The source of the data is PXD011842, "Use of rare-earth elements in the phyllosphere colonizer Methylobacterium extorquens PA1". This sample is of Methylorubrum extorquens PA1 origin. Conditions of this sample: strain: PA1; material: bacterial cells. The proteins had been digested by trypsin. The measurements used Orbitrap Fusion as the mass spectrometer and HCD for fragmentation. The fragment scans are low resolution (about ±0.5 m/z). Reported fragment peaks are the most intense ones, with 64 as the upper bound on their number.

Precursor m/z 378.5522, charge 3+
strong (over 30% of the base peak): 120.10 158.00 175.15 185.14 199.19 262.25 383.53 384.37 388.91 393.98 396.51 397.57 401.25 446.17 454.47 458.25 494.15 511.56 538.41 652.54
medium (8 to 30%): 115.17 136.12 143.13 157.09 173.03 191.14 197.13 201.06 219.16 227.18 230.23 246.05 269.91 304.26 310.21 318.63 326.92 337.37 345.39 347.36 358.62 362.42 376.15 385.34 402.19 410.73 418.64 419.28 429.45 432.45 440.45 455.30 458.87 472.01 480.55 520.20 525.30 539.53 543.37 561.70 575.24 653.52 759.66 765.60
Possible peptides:
* LLAALNHPER (99%)
Mods: none
Calculated mass: 1132.6353 Da
Precursor error: -0.5 ppm
Intensity explained: 31%
Bonds covered: 7 of 9
Measured neutral mass: 1132.635 Da
Annotation: y1 = 175.15; y2 = 304.26; y3 = 401.25; y4 = 538.41; y4++ = 269.91; y5 = 652.54; y5++ = 326.92; y6 = 765.60; y6++ = 383.53; y8++ = 454.47; b2 = 227.18; b9++ = 480.55; a2 = 199.19; y3 iso1 = 402.19; y5 iso1 = 653.52